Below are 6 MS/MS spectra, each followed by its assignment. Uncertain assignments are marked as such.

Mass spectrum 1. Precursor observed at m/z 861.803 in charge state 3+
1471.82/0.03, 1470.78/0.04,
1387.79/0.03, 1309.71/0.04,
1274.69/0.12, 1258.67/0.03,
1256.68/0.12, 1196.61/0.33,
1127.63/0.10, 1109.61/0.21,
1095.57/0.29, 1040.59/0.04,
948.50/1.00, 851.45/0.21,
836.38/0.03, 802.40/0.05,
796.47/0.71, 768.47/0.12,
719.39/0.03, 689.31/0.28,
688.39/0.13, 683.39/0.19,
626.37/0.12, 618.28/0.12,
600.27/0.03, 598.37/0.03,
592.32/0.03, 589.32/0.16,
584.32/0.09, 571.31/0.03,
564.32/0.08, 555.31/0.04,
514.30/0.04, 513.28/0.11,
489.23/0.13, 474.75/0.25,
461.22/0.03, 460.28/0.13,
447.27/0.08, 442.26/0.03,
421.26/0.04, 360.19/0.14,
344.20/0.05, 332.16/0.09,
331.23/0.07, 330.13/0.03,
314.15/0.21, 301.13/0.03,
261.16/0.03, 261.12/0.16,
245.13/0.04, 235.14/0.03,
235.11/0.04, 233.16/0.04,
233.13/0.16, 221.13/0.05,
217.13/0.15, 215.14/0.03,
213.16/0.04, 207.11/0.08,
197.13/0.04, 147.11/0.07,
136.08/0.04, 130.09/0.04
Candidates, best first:
1. LVYHLGLPFSFLTFPYVEEAIK, 0.99
Mods: none
Chemical formula: C129H187N25O31
Calculated monoisotopic mass: 2582.3825 Da
Interpreted peaks:
- 948.50: y8
- 796.47: b7
- 1196.61: y10
- 1095.57: y9
- 689.31: int(PYVEEA)
- 474.75: y8++
- 314.15: int(PFS-H2O)
- 1109.61: b10-H2O
- 851.45: y7
- 683.39: b6
- 589.32: y5
- 233.13: int(PY-CO)
- 261.12: int(PY)
- 217.13: int(PF-CO)
- 360.19: int(PYV)
- 688.39: y6
- 460.28: y4
- 489.23: int(PYVE)
- 1274.69: b11
- 768.47: a7
- 618.28: int(PYVEE)
- 626.37: b5
- 1256.68: b11-H2O
- 513.28: b4
- 1127.63: b10
- 332.16: int(PFS)
- 447.27: b8++
- 207.11: int(FS-CO)
- 564.32: b10++
- 331.23: y3
- 147.11: y1
- 136.08: Y immonium
- 555.31: b10-H2O++
- 245.13: int(PF)
- 1040.59: b9
- 1309.71: y11
- 130.09: y1-NH3
- 235.11: int(FS)
- 197.13: int(LT-H2O)
- 213.16: b2
- 421.26: int(HLGL)
- 215.14: int(LT)
- 598.37: a5
- 330.13: int(EEA)
- 301.13: int(YH)
- 442.26: y4-H2O
- 571.31: y5-H2O
- 1387.79: b12

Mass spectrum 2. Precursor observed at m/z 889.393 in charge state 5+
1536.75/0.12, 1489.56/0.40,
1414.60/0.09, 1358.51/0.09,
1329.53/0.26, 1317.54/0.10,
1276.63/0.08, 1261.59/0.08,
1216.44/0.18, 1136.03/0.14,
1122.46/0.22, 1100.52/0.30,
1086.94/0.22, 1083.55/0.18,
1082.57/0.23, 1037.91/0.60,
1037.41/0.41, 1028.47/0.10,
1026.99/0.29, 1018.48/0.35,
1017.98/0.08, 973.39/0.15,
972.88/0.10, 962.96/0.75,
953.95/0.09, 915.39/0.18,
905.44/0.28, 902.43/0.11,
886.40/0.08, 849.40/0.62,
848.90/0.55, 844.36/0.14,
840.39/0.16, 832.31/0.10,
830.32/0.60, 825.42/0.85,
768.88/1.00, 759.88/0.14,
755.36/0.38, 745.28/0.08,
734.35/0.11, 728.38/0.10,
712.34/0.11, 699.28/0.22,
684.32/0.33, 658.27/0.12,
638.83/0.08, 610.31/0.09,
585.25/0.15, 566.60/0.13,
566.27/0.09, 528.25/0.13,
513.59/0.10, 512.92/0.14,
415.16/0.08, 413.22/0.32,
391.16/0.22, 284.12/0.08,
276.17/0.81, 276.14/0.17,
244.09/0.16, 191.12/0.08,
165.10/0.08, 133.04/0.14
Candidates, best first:
1. MPGEGWGDPC(cam)ELC(cam)PKDDEVAFQDLC(cam)PYGHGTVPSLHDTR, 0.95
2. PMGEGWGDPC(cam)ELC(cam)PKDDEVAFQDLC(cam)PYGHGTVPSLHDTR, 0.05
Mods: carbamidomethylation on C10, carbamidomethylation on C13 and carbamidomethylation on C25
Chemical formula: C190H280N52O64S4
Calculated monoisotopic mass: 4441.9137 Da
Interpreted peaks for the leading candidate:
- 768.88: y14++
- 825.42: y7
- 276.17: y2
- 962.96: y17++
- 849.40: y15++ 13C
- 1037.91: b18++ 13C
- 830.32: b8
- 848.90: y15++
- 1037.41: b18++
- 1489.56: b13
- 1018.48: y18-NH3++
- 684.32: int(PKDDEV)
- 413.22: y7++
- 1100.52: y19++
- 1026.99: y18++
- 905.44: y16++
- 1329.53: b12
- 1082.57: y10
- 1122.46: b20++
- 1086.94: b19++
- 1216.44: b11
- 276.14: int(FQ)
- 840.39: y15-NH3++
- 244.09: int(QD)
- 585.25: int(PKDDE)
- 133.04: C(cam) immonium
- 512.92: y14+++
- 1136.03: y20++
- 759.88: y14-H2O++
- 528.25: y4
- 566.60: y15+++ 13C
- 658.27: b6
- 1536.75: y14
- 972.88: b17++
- 1317.54: b23++
- 566.27: y15+++
- 953.95: y17-H2O++
- 610.31: y11++
- 638.83: y12++
- 284.12: int(PGE)
- 1017.98: y18-H2O++
- 415.16: b4
- 1276.63: y12

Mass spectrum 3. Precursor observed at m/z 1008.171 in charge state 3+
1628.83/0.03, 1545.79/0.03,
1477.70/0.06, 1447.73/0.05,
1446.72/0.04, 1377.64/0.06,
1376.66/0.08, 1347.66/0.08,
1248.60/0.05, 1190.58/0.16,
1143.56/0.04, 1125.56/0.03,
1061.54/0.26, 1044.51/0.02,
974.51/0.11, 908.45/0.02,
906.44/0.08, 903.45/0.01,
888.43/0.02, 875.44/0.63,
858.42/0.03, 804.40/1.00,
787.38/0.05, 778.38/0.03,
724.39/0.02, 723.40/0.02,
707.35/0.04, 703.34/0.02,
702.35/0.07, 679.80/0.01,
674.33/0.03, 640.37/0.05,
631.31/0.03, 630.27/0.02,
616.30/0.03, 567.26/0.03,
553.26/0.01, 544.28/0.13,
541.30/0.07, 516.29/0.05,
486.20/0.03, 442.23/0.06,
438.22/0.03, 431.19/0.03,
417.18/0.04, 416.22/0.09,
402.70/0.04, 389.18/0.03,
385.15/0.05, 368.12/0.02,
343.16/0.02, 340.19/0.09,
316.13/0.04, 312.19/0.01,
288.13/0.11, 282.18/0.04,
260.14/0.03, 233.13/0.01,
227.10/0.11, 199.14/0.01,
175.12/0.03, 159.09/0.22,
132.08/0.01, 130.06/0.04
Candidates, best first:
1. GFPEISFQPSSAVVVTWESVAPYQGPSR, 0.99
Mods: none
Chemical formula: C139H204N34O42
Calculated monoisotopic mass: 3021.4872 Da
Interpreted peaks:
- 804.40: y7
- 875.44: y8
- 1061.54: y10
- 159.09: W immonium
- 1190.58: y11
- 544.28: b5
- 227.10: int(PE)
- 288.13: int(TW)
- 974.51: y9
- 340.19: int(PEI)
- 416.22: y4
- 906.44: b8
- 1347.66: b13
- 1376.66: y12
- 702.35: int(PEISFQ)
- 541.30: int(PSSAVV)
- 1477.70: y13
- 442.23: int(PSSAV)
- 787.38: y7-NH3
- 1248.60: b12
- 1447.73: b14 13C
- 402.70: y7++
- 1446.72: b14
- 417.18: int(TWE)
- 316.13: int(WE)
- 707.35: y6
- 260.14: int(TW-CO)
- 631.31: b6
- 431.19: b4
- 858.42: y8-NH3
- 1545.79: b15
- 389.18: int(PYQ)
- 175.12: y1
- 1628.83: b16-H2O
- 438.22: y8++
- 778.38: b7
- 888.43: b8-H2O
- 343.16: int(PSSA)
- 1044.51: y10-NH3
- 199.14: int(VV)

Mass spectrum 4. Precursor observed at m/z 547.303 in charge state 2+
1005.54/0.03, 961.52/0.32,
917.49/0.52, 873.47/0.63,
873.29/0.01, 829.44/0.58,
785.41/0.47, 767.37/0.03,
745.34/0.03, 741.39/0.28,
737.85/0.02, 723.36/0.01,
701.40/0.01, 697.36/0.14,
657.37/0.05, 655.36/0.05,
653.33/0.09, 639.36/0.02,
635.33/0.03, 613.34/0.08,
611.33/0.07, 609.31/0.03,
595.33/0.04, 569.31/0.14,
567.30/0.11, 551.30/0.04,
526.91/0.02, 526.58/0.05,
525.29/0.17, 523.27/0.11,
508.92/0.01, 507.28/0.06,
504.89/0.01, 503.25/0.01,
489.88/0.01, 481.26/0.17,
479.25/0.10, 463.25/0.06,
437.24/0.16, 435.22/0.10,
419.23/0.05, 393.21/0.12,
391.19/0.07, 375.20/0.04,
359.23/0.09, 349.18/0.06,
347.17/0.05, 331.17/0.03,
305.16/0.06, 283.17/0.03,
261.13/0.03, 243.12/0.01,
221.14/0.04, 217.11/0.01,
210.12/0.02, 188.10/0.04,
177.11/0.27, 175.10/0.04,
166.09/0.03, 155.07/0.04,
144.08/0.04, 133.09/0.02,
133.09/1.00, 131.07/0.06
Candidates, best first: none found

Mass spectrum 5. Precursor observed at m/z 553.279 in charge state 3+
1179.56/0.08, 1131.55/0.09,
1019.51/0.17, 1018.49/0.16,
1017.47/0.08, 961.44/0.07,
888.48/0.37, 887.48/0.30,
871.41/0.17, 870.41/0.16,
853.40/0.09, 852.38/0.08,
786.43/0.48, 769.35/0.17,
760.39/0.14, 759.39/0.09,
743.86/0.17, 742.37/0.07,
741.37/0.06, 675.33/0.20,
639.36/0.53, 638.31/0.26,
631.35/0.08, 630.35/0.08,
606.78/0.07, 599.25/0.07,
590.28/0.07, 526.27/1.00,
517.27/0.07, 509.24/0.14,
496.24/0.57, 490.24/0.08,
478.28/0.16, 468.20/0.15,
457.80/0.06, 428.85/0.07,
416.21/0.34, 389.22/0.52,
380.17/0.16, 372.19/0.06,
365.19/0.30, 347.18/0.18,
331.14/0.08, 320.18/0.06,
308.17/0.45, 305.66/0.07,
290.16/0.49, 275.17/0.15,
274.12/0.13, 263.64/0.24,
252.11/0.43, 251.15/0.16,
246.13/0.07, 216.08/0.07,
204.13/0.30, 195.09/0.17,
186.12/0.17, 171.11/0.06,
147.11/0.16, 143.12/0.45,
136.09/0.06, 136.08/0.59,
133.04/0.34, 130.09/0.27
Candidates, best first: no reliable match

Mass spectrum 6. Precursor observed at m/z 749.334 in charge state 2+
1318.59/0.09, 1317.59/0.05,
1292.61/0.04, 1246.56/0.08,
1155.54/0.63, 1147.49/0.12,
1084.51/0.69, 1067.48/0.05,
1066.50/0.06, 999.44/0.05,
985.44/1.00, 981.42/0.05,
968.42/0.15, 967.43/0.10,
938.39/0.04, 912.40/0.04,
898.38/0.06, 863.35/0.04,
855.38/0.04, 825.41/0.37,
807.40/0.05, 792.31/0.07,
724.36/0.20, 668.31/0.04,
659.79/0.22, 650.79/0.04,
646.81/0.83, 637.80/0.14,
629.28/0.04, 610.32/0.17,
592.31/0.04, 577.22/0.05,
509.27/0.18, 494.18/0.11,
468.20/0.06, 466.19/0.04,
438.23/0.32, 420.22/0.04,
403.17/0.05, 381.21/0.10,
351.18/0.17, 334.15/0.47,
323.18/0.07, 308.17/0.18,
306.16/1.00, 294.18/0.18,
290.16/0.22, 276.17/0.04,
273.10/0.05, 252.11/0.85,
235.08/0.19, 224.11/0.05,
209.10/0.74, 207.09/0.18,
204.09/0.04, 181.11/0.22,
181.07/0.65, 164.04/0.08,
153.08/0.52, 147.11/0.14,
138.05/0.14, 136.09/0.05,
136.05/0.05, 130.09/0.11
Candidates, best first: none found

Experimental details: organism=Homo sapiens. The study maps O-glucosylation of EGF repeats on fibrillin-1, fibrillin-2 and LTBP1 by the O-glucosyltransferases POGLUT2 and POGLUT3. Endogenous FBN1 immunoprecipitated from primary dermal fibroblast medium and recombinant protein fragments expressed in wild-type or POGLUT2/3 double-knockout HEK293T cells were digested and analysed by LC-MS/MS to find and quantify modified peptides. Cleavage enzyme: trypsin. The instrument in this experiment was Q Exactive; ions were fragmented by HCD.